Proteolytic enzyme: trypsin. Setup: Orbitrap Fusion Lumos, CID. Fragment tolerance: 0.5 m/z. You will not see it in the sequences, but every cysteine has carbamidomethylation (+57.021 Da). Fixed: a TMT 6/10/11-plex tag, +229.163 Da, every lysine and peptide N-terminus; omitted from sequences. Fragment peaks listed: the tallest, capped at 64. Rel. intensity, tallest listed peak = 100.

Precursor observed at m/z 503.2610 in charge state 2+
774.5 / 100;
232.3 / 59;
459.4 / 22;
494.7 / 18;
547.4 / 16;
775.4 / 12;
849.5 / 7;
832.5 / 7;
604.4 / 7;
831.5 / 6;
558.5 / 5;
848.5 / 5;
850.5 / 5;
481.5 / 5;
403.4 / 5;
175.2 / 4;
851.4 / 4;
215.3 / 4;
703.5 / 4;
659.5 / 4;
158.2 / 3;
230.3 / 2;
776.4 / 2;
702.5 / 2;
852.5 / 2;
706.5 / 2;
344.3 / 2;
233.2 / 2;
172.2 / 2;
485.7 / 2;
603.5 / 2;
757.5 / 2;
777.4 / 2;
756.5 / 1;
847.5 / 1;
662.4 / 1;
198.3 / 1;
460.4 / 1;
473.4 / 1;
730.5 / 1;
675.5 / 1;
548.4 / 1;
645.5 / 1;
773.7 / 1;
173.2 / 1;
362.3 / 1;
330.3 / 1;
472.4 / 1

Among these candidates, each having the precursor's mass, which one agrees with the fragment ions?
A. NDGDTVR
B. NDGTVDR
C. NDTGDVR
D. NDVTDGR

Option D.

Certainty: 0.99
Interpreted peaks: 175.2: y1 | 232.3: y2 | 547.4: y5 | 459.4: b2 | 558.5: b3 | 659.5: b4 | 774.5: b5 | 831.5: b6 | 158.2: y1-NH3 | 215.3: y2-NH3 | 494.7: prec-H2O^2 | 460.4: b2 isotope | 548.4: y5 isotope | 775.4: b5 isotope